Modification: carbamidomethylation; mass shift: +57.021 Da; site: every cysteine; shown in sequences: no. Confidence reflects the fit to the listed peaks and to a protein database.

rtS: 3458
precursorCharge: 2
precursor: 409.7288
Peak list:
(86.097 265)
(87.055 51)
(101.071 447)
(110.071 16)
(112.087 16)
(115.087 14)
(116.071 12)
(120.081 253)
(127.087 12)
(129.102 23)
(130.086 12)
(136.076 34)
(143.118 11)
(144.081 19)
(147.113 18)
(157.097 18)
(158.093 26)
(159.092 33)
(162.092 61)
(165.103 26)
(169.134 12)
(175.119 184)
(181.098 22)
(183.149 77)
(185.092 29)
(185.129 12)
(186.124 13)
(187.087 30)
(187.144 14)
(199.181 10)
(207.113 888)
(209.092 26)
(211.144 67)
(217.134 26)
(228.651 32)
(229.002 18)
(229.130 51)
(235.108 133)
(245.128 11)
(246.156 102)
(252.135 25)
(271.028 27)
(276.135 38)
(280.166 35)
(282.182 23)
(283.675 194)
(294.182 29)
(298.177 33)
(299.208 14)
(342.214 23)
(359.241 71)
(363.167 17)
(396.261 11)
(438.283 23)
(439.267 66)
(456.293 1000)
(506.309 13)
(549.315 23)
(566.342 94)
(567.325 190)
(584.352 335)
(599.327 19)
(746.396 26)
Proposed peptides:
  SFQPLAR (0.99)
PTMs: none | Molecular formula: C37H59N11O10 | Monoisotopic mass: 817.4446 Da | Measured neutral mass: 817.443 Da | Termini: one end was not made by the enzyme | Stretches of unproven order: S1-F2
Peak assignments: 175.12: y1, 246.16: y2, 359.24: y3, 456.29: y4, 228.65: y4 2+, 584.35: y5, 235.11: b2, 363.17: b3, 158.09: y1-NH3, 229.13: y2-NH3, 342.21: y3-NH3, 438.28: y4-H2O, 439.27: y4-NH3, 567.33: y5-NH3, 207.11: a2, 183.15: internal PL-CO, 185.13: internal LA, 211.14: internal PL, 276.14: internal FQ, 282.18: internal PLA, 86.10: imm(L/I), 101.07: imm(Q), 112.09: imm(R-NH3), 120.08: imm(F)

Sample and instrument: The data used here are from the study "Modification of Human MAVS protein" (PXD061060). Sample from Homo sapiens. HEK293 cells transfected with MAVS plasmid 24 h; MAVS immunoprecipitated, SDS-PAGE band excised, DTT/iodoacetamide, trypsin in-gel digestion; C18 nanoLC 85-min gradient, Ultimate 3000 coupled to Orbitrap Exploris 480. Sample details: strain: HEK293; material: immunoprecipitated MAVS protein gel band; genotype: MAVS overexpression (plasmid transfection); time: 24 h after transfection; extract: MAVS immunoprecipitation, in-gel trypsin digest. The digesting enzyme was trypsin. The peptide ions were fragmented by HCD; the mass spectrometer was Orbitrap Exploris 480.